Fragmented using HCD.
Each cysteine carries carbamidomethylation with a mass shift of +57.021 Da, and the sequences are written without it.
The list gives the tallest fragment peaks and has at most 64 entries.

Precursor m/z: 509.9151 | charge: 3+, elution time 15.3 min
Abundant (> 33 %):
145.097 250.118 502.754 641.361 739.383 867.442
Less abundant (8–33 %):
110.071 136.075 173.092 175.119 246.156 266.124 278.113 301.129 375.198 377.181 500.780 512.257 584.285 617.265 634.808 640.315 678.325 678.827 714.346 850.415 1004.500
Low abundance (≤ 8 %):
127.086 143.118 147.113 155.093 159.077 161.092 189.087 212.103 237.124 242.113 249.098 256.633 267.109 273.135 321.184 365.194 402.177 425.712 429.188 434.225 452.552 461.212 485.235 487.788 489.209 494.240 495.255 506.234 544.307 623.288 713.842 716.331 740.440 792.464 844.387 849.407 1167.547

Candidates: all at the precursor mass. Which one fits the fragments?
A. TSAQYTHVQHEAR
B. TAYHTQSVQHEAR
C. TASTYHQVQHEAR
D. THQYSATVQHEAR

C, i.e. TASTYHQVQHEAR. Matched b and y ions stand at 10 for A, 10 for B, 16 for C and 9 for D.

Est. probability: 0.99
Annotation: immonium H at 110.071, immonium Y at 136.075, a2 at 145.097, int(AS) at 159.077, int(ST-CO) at 161.092, b2 at 173.092, y1 at 175.119, int(ST) at 189.087, b3-H2O at 242.113, y2 at 246.156, int(HE-H2O) at 249.098, y4²⁺ at 256.633, int(HQ) at 266.124, int(HE) at 267.109, int(YH-CO) at 273.135, int(YH) at 301.129, int(HQV) at 365.194, y3 at 375.198, int(TYH) at 402.177, y7-NH3²⁺ at 425.712, int(YHQ) at 429.188, y7²⁺ at 434.225, y11³⁺ at 452.552, int(STYH) at 489.209, y8²⁺ at 502.754, y4 at 512.257, y9²⁺ at 584.285, y5-NH3 at 623.288, y10²⁺ at 634.808, y5 at 640.315, y11²⁺ at 678.325, y11²⁺ M+1 at 678.827, y12²⁺ at 713.842, y12²⁺ M+1 at 714.346, y6 at 739.383, y7-NH3 at 850.415, y7 at 867.442, y8 at 1004.500